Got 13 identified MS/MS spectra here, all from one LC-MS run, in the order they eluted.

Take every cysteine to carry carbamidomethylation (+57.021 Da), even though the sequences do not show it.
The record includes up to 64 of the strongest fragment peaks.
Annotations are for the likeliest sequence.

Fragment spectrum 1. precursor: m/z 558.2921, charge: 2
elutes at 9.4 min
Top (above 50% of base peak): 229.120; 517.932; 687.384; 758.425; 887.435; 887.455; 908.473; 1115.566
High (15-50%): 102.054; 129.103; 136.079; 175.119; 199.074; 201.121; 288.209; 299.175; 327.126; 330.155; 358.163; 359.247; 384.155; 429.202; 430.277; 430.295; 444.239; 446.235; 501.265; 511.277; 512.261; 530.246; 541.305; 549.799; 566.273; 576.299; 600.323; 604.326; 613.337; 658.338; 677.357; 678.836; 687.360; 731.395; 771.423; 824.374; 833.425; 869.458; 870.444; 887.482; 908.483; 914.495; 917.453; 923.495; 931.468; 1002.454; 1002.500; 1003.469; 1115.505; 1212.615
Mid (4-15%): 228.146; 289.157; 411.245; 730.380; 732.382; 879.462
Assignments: [(175.119, "y1+"), (288.209, "y2+"), (359.247, "y3+"), (430.277, "y4+"), (687.384, "y6+"), (758.425, "y7+"), (887.455, "y8+"), (444.239, "y8++"), (1002.500, "y9+"), (229.120, "b2+"), (358.163, "b3+"), (429.202, "b4+"), (541.305, "y5-NH3+"), (869.458, "y8-H2O+"), (870.444, "y8-NH3+"), (201.121, "a2+")]
Assignment: LDEAEQAALR
ID confidence: 0.99
Mods: none
Bond coverage: 8 of 9
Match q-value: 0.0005

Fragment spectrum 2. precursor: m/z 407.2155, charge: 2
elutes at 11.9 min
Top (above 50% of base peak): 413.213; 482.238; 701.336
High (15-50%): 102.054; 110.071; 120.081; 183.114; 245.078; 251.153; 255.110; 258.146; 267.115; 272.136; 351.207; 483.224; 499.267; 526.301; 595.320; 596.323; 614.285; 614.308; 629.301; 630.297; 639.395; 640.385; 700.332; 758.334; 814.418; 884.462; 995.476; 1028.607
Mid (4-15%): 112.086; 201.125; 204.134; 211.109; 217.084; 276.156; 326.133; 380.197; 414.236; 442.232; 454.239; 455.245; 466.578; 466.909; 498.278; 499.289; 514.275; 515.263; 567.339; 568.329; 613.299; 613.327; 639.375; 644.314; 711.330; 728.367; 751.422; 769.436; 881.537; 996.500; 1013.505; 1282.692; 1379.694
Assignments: [(204.134, "y2+"), (351.207, "y3+"), (498.278, "y4+"), (613.299, "y5+"), (700.332, "y6+"), (201.125, "b2+"), (183.114, "b2-H2O+"), (120.081, "F immonium")]
Assignment: LSDFFGK
ID confidence: 0.90
Mods: none
Bond coverage: 5 of 6
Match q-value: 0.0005

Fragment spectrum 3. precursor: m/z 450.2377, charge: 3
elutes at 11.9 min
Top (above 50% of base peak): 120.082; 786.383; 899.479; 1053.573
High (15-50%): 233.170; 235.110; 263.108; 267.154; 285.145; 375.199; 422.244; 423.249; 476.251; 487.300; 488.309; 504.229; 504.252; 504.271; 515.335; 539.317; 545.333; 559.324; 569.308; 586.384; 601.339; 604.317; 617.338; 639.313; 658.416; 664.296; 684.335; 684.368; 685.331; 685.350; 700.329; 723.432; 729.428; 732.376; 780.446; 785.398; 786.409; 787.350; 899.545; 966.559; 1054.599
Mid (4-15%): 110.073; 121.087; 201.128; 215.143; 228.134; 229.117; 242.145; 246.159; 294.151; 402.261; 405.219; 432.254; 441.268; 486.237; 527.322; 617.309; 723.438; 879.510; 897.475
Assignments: [(246.159, "y2+"), (375.199, "y3+"), (504.252, "y4+"), (617.338, "y5+"), (405.219, "b3+"), (476.251, "b4+"), (604.317, "b5+"), (732.376, "b6+"), (486.237, "y4-H2O+")]
Assignment: YQLAQQLEEAR
ID confidence: 0.90
Mods: none
Bond coverage: 7 of 10
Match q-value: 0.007

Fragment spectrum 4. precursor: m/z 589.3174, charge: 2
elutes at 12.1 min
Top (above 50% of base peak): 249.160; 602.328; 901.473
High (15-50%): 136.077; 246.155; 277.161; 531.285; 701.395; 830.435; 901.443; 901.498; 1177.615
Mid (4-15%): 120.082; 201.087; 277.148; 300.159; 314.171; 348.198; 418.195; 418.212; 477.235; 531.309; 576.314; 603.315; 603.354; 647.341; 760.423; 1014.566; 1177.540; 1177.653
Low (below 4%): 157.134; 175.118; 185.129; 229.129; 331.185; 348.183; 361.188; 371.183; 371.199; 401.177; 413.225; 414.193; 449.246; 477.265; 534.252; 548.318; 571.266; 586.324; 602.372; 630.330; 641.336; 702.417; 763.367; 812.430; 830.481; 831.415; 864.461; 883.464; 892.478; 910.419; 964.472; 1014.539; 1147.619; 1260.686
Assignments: [(175.118, "y1+"), (246.155, "y2+"), (361.188, "y3+"), (418.212, "y4+"), (531.285, "y5+"), (602.328, "y6+"), (701.395, "y7+"), (830.435, "y8+"), (901.473, "y9+"), (1014.566, "y10+"), (348.198, "b3+"), (477.235, "b4+"), (576.314, "b5+"), (647.341, "b6+"), (760.423, "b7+"), (229.129, "y2-NH3+"), (401.177, "y4-NH3+"), (812.430, "y8-H2O+"), (883.464, "y9-H2O+"), (249.160, "a2+"), (1177.615, "parent+"), (157.134, "internal LA-CO"), (185.129, "internal LA"), (201.087, "internal AE"), (314.171, "internal LAE"), (136.077, "Y immonium")]
Assignment: YLAEVAIGDAR
ID confidence: 0.99
Mods: none
Bond coverage: 10 of 10
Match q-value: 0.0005

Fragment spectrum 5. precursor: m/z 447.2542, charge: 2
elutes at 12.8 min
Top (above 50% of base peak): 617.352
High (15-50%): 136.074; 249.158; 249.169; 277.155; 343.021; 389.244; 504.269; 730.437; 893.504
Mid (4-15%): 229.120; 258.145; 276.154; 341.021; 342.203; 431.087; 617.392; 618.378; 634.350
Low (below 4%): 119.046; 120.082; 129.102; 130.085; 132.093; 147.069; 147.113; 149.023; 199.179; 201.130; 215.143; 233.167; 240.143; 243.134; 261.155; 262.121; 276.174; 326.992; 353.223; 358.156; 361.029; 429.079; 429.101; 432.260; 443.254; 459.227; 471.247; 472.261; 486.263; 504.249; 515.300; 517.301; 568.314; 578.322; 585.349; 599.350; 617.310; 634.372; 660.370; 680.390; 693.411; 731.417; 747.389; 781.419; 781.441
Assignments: [(147.113, "y1+"), (276.154, "y2+"), (389.244, "y3+"), (504.269, "y4+"), (617.352, "y5+"), (730.437, "y6+"), (277.155, "b2+"), (747.389, "b6+"), (129.102, "y1-H2O+"), (130.085, "y1-NH3+"), (258.145, "y2-H2O+"), (486.263, "y4-H2O+"), (599.350, "y5-H2O+"), (249.158, "a2+"), (893.504, "parent+"), (229.120, "internal ID"), (243.134, "internal LE"), (342.203, "internal LID"), (471.247, "internal IDLE"), (136.074, "Y immonium")]
Assignment: YLIDLEK
ID confidence: 0.99
Mods: none
Bond coverage: 6 of 6
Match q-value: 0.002

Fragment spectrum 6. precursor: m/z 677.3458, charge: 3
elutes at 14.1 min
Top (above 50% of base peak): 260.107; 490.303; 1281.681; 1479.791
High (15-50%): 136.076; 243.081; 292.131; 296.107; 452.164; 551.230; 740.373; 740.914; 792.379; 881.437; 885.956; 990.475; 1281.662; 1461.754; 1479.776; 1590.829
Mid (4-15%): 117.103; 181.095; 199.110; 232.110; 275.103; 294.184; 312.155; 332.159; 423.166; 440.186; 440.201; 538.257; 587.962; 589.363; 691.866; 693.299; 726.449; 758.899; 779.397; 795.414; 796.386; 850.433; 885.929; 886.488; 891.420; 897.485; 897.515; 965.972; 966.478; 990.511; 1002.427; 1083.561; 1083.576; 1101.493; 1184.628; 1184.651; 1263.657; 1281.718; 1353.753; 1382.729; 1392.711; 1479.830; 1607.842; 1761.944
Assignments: [(294.184, "y2+"), (490.303, "y4+"), (897.485, "y8+"), (1083.576, "y9+"), (1184.628, "y10+"), (1281.681, "y11+"), (1382.729, "y12+"), (691.866, "y12++"), (1479.776, "y13+"), (1607.842, "y14+"), (885.956, "y15++"), (965.972, "y16++"), (260.107, "b2+"), (423.166, "b3+"), (551.230, "b4+"), (1263.657, "y11-H2O+"), (1461.754, "y13-H2O+"), (1590.829, "y14-NH3+"), (795.414, "y14-H2O++"), (232.110, "a2+"), (199.110, "internal PT"), (292.131, "internal YQ"), (452.164, "internal CYQ"), (136.076, "Y immonium"), (966.478, "y16++ M+1")]
Assignment: VCYQPTPTWGNHVPVFK
ID confidence: 0.99
Mods: only the fixed ones
Bond coverage: 11 of 16
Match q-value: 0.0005

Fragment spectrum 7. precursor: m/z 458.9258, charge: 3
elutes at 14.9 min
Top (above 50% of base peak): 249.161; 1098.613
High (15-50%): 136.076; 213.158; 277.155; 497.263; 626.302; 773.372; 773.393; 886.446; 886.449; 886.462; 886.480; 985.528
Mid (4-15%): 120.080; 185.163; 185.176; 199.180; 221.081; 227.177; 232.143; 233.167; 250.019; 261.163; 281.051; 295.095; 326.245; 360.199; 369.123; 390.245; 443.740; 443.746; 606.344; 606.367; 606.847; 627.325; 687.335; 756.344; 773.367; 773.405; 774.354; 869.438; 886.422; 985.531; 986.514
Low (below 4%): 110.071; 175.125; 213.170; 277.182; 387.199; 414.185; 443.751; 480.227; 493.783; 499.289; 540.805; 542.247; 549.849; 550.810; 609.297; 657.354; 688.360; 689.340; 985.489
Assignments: [(232.143, "y2+"), (360.199, "y3+"), (497.263, "y4+"), (626.302, "y5+"), (773.367, "y6+"), (886.449, "y7+"), (985.528, "y8+"), (1098.613, "y9+"), (606.344, "y10++"), (277.155, "b2+"), (390.245, "b3+"), (480.227, "y4-NH3+"), (756.344, "y6-NH3+"), (869.438, "y7-NH3+"), (540.805, "y9-H2O++"), (499.289, "b8-H2O++"), (249.161, "a2+"), (199.180, "internal II-CO"), (213.158, "internal IV"), (227.177, "internal II"), (326.245, "internal IIV"), (110.071, "H immonium"), (120.080, "F immonium"), (136.076, "Y immonium")]
Assignment: YIIVLFEHQGR
ID confidence: 0.99
Mods: none
Bond coverage: 9 of 10
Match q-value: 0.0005

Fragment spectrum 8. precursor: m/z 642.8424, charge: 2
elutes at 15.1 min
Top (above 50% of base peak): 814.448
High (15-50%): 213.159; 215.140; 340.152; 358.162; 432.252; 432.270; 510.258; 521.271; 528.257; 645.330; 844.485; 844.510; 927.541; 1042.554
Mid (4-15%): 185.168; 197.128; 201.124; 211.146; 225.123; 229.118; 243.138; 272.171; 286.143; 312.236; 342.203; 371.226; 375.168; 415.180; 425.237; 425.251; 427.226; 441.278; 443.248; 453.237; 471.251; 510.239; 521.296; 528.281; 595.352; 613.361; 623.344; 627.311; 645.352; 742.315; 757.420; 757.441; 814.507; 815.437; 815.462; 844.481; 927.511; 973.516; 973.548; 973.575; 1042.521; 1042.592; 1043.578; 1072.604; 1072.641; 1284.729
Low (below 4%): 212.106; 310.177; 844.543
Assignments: [(432.252, "y4+"), (757.420, "y7+"), (814.448, "y8+"), (927.511, "y9+"), (1042.554, "y10+"), (243.138, "b2+"), (358.162, "b3+"), (471.251, "b4+"), (528.257, "b5+"), (627.311, "y6-NH3+"), (225.123, "b2-H2O+"), (340.152, "b3-H2O+"), (453.237, "b4-H2O+"), (510.258, "b5-H2O+"), (623.344, "b6-H2O+"), (215.140, "a2+"), (443.248, "a4+"), (201.124, "internal SI"), (211.146, "internal IP"), (229.118, "internal ID"), (342.203, "internal IDI")]
Assignment: EIDIGIPDSIGR
ID confidence: 0.90
Mods: none
Bond coverage: 5 of 11
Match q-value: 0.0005

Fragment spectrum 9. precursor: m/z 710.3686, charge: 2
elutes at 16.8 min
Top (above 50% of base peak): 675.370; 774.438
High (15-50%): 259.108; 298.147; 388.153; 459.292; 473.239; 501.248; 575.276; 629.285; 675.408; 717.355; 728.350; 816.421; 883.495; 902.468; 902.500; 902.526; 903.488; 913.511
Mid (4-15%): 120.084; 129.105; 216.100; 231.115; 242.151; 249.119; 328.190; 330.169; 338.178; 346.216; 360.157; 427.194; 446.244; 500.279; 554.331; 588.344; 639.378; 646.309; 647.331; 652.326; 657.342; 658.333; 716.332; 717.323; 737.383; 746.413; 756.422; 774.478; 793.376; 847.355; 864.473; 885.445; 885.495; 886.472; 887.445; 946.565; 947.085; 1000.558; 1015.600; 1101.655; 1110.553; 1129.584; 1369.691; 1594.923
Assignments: [(459.292, "y4+"), (588.344, "y5+"), (675.370, "y6+"), (774.438, "y7+"), (902.500, "y8+"), (646.309, "b5+"), (658.333, "y6-NH3+"), (756.422, "y7-H2O+"), (259.108, "b2-NH3+"), (388.153, "b3-NH3+"), (629.285, "b5-NH3+"), (728.350, "b6-NH3+"), (330.169, "internal SEL")]
Assignment: QFEIQVSELQAK
ID confidence: 0.90
Mods: none
Bond coverage: 5 of 11
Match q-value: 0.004

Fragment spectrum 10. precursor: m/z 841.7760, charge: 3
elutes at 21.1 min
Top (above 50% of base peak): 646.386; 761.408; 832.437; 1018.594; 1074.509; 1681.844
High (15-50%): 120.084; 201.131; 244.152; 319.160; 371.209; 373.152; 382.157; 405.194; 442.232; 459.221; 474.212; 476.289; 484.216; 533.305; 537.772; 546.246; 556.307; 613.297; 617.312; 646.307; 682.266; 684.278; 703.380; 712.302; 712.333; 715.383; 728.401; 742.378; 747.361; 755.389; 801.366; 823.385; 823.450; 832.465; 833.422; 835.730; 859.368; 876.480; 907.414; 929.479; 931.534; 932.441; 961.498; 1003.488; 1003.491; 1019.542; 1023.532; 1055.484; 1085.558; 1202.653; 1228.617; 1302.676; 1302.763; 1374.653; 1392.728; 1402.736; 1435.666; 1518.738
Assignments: [(476.289, "y4+"), (533.305, "y5+"), (646.386, "y6+"), (761.408, "y7+"), (832.465, "y8+"), (931.534, "y9+"), (1302.676, "y13+"), (747.361, "b8+"), (932.441, "b11+"), (1003.488, "b12+"), (1074.509, "b13+"), (1374.653, "b16-H2O+"), (120.084, "F immonium")]
Assignment: SPSVSAFAGGAAAFGNLSVADLGSLTR
ID confidence: 0.90
Mods: none
Bond coverage: 11 of 26
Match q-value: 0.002

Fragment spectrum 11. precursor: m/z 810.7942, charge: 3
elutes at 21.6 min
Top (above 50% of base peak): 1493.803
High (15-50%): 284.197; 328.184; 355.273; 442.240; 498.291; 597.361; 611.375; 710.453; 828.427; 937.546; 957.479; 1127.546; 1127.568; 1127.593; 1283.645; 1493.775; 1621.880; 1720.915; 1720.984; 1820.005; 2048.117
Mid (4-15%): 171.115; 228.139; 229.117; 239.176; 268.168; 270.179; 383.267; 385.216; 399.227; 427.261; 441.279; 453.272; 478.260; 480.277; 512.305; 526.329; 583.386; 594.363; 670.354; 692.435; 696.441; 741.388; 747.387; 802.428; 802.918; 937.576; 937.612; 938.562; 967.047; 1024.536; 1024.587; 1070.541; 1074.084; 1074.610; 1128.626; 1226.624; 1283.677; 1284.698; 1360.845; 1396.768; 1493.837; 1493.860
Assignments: [(385.216, "y3+"), (442.240, "y4+"), (670.354, "y6+"), (741.388, "y7+"), (828.427, "y8+"), (957.479, "y9+"), (1070.541, "y10+"), (1127.568, "y11+"), (1226.624, "y12+"), (1283.645, "y13+"), (1396.768, "y14+"), (1493.803, "y15+"), (747.387, "y15++"), (1621.880, "y16+"), (1720.915, "y17+"), (1820.005, "y18+"), (967.047, "y19++"), (2048.117, "y20+"), (1024.536, "y20++"), (1074.084, "y21++"), (171.115, "b2+"), (284.197, "b3+"), (383.267, "b4+"), (498.291, "b5+"), (611.375, "b6+"), (710.453, "b7+"), (937.576, "b9+"), (1360.845, "b14+"), (802.428, "y16-H2O++"), (802.918, "y16-NH3++"), (480.277, "b5-H2O+"), (692.435, "b7-H2O+"), (355.273, "a4+"), (583.386, "a6+"), (229.117, "internal DL"), (268.168, "internal PLG"), (399.227, "internal VGLE")]
Assignment: IGLVDLVVQPLGVGLESAEVGTHK
ID confidence: 0.99
Mods: none
Bond coverage: 19 of 23
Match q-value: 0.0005

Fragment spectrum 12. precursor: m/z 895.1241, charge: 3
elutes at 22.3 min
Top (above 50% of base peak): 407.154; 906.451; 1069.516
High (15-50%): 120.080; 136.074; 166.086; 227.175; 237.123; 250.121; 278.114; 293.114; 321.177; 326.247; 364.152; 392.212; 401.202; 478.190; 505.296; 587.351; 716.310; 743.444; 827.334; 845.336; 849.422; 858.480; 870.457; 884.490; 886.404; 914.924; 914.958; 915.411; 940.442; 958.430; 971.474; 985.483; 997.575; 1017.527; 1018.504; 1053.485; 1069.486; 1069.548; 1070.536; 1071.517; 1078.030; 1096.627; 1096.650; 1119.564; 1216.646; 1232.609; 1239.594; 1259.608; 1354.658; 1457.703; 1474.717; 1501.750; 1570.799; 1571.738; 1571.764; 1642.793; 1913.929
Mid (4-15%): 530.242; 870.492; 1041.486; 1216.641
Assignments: [(321.177, "y3+"), (392.212, "y4+"), (505.296, "y5+"), (849.422, "y8+"), (906.451, "y9+"), (1069.516, "y10+"), (1354.658, "y13+"), (227.175, "b2+"), (326.247, "b3+"), (870.457, "b8+"), (1017.527, "b9+"), (1216.641, "b11+"), (1501.750, "b14+"), (1078.030, "y21-NH3++"), (120.080, "F immonium"), (136.074, "Y immonium")]
Assignment: LIVWSEAAFQALDGIYGNETLASSK
ID confidence: 0.99
Mods: none
Bond coverage: 13 of 24
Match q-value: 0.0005

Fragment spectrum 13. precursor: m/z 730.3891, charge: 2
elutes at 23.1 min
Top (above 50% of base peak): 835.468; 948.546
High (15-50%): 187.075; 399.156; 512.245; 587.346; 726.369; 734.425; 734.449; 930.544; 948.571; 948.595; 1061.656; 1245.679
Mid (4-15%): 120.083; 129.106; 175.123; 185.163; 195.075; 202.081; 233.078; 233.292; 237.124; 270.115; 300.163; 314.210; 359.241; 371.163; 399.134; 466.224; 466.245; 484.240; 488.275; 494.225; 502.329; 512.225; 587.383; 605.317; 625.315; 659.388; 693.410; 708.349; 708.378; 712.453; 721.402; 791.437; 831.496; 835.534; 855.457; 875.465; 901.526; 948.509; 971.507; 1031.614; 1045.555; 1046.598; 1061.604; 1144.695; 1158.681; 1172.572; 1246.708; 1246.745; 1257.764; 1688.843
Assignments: [(359.241, "y3+"), (488.275, "y4+"), (587.346, "y5+"), (734.425, "y6+"), (835.468, "y7+"), (948.546, "y8+"), (1061.656, "y9+"), (399.156, "b4+"), (512.225, "b5+"), (625.315, "b6+"), (726.369, "b7+"), (1172.572, "b11+"), (930.544, "y8-H2O+"), (195.075, "b2-H2O+"), (494.225, "b5-H2O+"), (708.349, "b7-H2O+"), (484.240, "a5+"), (721.402, "parent-H2O++"), (120.083, "F immonium")]
Assignment: [-17.0265]-QTGEILTFVEAIR
ID confidence: 0.99
Mods: cyclisation to pyroglutamate on the N-terminus
Bond coverage: 8 of 12
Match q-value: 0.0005

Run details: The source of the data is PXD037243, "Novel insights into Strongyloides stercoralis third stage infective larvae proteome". Species of origin: Strongyloides stercoralis. The study characterises the proteome of Strongyloides stercoralis infective third-stage larvae (iL3) cultured from the stool of an infected person. Identified proteins were annotated by GO and InterPro terms and screened for low homology and predicted B-cell epitopes to propose serodiagnostic candidates. There is no comparison between conditions. Recorded for this sample: material: infective third-stage larvae (iL3); time: 3 days agar plate culture; extract: RapiGest SF in TEAB lysate, tryptic digest. The protease used was trypsin. The data come from TripleTOF 5600.